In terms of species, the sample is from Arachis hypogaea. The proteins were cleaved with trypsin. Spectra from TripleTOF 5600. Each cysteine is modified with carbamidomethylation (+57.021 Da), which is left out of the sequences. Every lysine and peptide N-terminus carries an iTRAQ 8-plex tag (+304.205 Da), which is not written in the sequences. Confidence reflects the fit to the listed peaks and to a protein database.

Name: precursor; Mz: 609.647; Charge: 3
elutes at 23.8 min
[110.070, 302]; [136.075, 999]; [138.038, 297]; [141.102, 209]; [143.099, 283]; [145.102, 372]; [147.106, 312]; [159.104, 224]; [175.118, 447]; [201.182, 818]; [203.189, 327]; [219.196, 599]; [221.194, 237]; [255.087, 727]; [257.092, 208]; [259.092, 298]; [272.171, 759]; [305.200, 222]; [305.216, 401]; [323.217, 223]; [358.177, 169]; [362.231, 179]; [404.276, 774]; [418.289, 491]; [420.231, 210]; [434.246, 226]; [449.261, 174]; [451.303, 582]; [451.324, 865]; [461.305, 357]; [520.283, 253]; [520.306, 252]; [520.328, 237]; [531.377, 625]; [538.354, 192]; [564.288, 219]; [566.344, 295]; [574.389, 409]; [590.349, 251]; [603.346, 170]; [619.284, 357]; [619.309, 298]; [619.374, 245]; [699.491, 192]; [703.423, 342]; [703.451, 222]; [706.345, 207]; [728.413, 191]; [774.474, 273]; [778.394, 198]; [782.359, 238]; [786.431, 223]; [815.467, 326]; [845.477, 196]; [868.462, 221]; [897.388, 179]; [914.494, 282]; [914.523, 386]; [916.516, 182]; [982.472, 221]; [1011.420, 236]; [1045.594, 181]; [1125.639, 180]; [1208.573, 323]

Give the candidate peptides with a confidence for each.
VGLELNDYGMQQR [high, 99%]

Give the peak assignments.
136.075 imm. Y, 175.118 y1, 404.276 b1, 461.305 b2, 574.389 b3, 619.309 y5, 703.423 b4, 782.359 y6, 897.388 y7, 1011.420 y8, 1045.594 b7

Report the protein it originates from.
MIF4G domain-containing protein (Ahy_B03g065096, A0A445A0R5), residues 741 to 753; it is shared, with other genes numbering 1.

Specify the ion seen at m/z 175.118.
The ion y1 accounts for m/z 175.118: the last residue (R), charge 1+.

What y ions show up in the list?
y1, y5, y6, y7 and y8.